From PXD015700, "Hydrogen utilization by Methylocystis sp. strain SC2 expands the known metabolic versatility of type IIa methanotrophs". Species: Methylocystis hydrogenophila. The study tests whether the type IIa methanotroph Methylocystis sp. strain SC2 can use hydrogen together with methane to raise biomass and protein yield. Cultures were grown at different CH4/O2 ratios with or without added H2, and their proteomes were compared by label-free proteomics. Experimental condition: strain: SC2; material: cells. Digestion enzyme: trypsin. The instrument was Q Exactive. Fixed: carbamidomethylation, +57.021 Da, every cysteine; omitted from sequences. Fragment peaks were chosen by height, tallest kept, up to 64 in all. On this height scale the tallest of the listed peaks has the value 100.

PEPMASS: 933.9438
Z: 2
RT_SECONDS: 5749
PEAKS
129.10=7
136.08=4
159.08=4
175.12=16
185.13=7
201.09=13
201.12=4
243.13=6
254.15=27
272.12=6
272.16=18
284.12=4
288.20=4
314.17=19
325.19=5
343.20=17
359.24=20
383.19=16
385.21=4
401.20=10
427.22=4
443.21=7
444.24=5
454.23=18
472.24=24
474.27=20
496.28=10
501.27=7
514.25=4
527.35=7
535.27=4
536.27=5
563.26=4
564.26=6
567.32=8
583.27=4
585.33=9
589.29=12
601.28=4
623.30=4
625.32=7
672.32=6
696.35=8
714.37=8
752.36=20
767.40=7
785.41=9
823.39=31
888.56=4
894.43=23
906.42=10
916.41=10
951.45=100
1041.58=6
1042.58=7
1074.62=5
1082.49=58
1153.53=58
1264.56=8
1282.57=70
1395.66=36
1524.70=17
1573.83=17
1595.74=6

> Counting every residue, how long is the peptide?
18 residues.

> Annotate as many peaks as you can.
y9 at 951.45; y12 at 1282.57; y10 at 1082.49; y11 at 1153.53; y13 at 1395.66; y7 at 823.39; b3-H2O at 254.15; b5 at 472.24; y8 at 894.43; y3 at 359.24; y4 at 474.27; y6 at 752.36; int. LAE at 314.17; b5-H2O at 454.23; b3 at 272.16; y14 at 1524.70; b4 at 343.20; y1 at 175.12; int. AE at 201.09; y5 at 589.29; int. SLAE at 401.20; b8 at 785.41; b7-H2O at 696.35; b7 at 714.37; y12-H2O at 1264.56; b6-H2O at 567.32; int. LA at 185.13; b8-H2O at 767.40; int. AEIE at 443.21; y15 at 1595.74; int. EI at 243.13; b4-H2O at 325.19; a5 at 444.24; b2 at 159.08; int. SL at 201.12; y2 at 288.20; Imm-Y at 136.08

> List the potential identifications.
ASLAEIEAMGAAYDDALR, 99%

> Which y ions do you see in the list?
y1, y2, y3, y4, y5, y6, y7, y8, y9, y10, y11, y12, y13, y14 and y15.